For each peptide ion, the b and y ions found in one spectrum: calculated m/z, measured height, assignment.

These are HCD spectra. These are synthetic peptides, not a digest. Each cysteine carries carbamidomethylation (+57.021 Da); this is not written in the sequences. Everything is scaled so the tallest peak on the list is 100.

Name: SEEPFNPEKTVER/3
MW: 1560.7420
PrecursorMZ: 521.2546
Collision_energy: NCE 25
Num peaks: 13
175.12 1 y_1
217.08 39 b_2
346.12 9 b_3
429.74 7 y_7++
486.76 6 y_8++
504.28 2 y_4
560.29 5 y_9++
608.82 100 y_10++
632.37 1 y_5
673.34 53 y_11++
737.86 2 y_12++
858.47 5 y_7
972.51 2 y_8

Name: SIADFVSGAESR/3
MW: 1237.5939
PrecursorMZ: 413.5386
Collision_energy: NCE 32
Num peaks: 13
175.12 10 y_1
201.12 31 b_2
231.62 4 y_4++
262.15 5 y_2
303.65 4 y_6++
387.19 25 b_4
391.19 45 y_3
462.23 35 y_4
519.25 61 y_5
534.26 11 b_5
606.28 100 y_6
705.35 11 y_7
852.42 3 y_8

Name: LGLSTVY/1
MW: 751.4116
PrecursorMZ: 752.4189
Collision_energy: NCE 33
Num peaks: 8
171.11 73 b_2
182.08 31 y_1
281.15 74 y_2
284.20 100 b_3
371.23 51 b_4
382.20 10 y_3
472.28 40 b_5
571.34 23 b_6

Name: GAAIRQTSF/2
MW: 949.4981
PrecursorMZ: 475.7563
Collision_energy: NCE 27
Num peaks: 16
129.07 38 b_2
166.09 100 y_1
200.10 31 b_3
253.12 57 y_2
313.19 6 b_4
349.70 4 b_7++
354.17 4 y_3
393.22 3 b_8++
411.73 12 y_7++
469.29 13 b_5
597.35 16 b_6
638.33 60 y_5
698.39 55 b_7
751.41 52 y_6
785.43 83 b_8
822.45 74 y_7

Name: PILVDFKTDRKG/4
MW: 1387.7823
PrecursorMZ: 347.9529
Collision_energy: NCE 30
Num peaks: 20
180.62 17 y_3++
204.13 4 y_2
211.14 66 b_2
238.13 2 y_4++
284.50 54 y_7+++
288.66 29 y_5++
324.23 37 b_3
352.71 50 y_6++
360.24 20 y_3
423.30 4 b_4
426.24 43 y_7++
475.26 27 y_4
483.75 34 y_8++
533.29 28 y_9++
538.32 6 b_5
576.31 100 y_5
589.83 14 y_10++
704.40 24 y_6
851.47 11 y_7
966.50 12 y_8

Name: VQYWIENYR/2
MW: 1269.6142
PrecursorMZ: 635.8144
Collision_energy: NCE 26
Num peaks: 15
175.12 2 y_1
228.13 59 b_2
338.18 2 y_2
391.20 15 b_3
440.72 2 y_6++
452.23 6 y_3
522.25 4 y_7++
577.28 14 b_4
581.27 21 y_4
586.28 2 y_8++
690.36 1 b_5
694.35 32 y_5
880.43 43 y_6
1043.49 100 y_7
1171.55 1 y_8

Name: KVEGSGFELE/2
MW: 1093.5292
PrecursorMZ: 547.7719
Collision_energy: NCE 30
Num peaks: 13
148.06 77 y_1
228.17 3 b_2
261.14 49 y_2
357.21 7 b_3
390.19 2 y_3
414.23 2 b_4
417.70 4 b_8++
474.25 2 b_9++
501.27 4 b_5
558.29 10 b_6
705.36 25 b_7
834.40 100 b_8
947.48 30 b_9

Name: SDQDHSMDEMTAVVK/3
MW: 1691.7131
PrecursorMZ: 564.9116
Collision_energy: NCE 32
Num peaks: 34
147.11 43 y_1
173.13 9 y_3++
203.07 55 b_2
246.18 68 y_2
259.17 5 y_5++
292.11 3 b_5++
324.69 5 y_6++
331.12 4 b_3
335.62 7 b_6++
345.25 29 y_3
401.15 1 b_7++
416.29 44 y_4
446.15 2 b_4
458.66 14 b_8++
517.33 100 y_5
523.18 7 b_9++
583.21 15 b_5
588.70 1 b_10++
624.29 19 y_11++
639.22 3 b_11++
648.37 56 y_6
670.24 19 b_6
681.81 13 y_12++
745.83 17 y_13++
777.42 23 y_7
801.28 8 b_7
803.35 23 y_14++
892.44 29 y_8
916.31 30 b_8
1023.48 8 y_9
1045.35 38 b_9
1110.52 11 y_10
1176.39 4 b_10
1247.58 2 y_11

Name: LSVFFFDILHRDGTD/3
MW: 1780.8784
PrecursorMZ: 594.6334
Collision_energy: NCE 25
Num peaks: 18
134.04 2 y_1
201.12 27 b_2
300.19 3 b_3
350.65 3 y_6++
447.26 2 b_4
463.74 3 y_8++
521.25 3 y_9++
563.24 8 y_5
668.32 52 y_11++
700.30 10 y_6
741.85 100 y_12++
791.39 78 y_13++
813.38 7 y_7
834.90 72 y_14++
926.47 4 y_8
1041.50 3 y_9
1188.56 4 y_10
1335.63 2 y_11

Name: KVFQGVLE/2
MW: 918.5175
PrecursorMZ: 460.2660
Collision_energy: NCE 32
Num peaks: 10
148.06 100 y_1
228.17 3 b_2
252.15 5 b_4++
261.14 62 y_2
280.66 5 b_5++
360.21 2 y_3
503.30 8 b_4
560.32 34 b_5
659.39 55 b_6
772.47 12 b_7

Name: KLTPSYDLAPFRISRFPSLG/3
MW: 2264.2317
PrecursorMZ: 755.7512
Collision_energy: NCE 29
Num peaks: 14
242.19 14 b_2
343.23 18 b_3
373.21 2 y_4
520.28 1 y_5
638.86 3 y_11++
674.38 2 y_12++
730.92 28 y_13++
788.44 6 y_14++
805.41 3 b_7
869.97 4 y_15++
913.48 10 y_16++
962.01 100 y_17++
1012.53 55 y_18++
1069.08 25 y_19++

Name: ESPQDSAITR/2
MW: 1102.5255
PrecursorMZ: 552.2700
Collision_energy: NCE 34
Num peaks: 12
175.12 8 y_1
217.08 4 b_2
276.17 11 y_2
389.25 8 y_3
395.71 2 y_7++
444.23 100 y_8++
460.29 11 y_4
487.75 4 y_9++
547.32 36 y_5
662.35 71 y_6
790.41 42 y_7
887.46 30 y_8

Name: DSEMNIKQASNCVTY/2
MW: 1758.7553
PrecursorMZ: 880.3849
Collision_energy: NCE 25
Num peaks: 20
182.08 19 y_1
283.13 100 y_2
332.11 32 b_3
382.20 8 y_3
463.15 9 b_4
542.23 14 y_4
577.19 26 b_5
609.77 12 b_11++
689.79 82 b_12++
690.28 65 b_6
739.32 7 b_13++
743.30 7 y_6
789.85 58 b_14++
946.43 9 b_8
1017.47 27 b_9
1070.49 38 y_9
1104.50 17 b_10
1183.58 14 y_10
1218.54 12 b_11
1297.62 9 y_11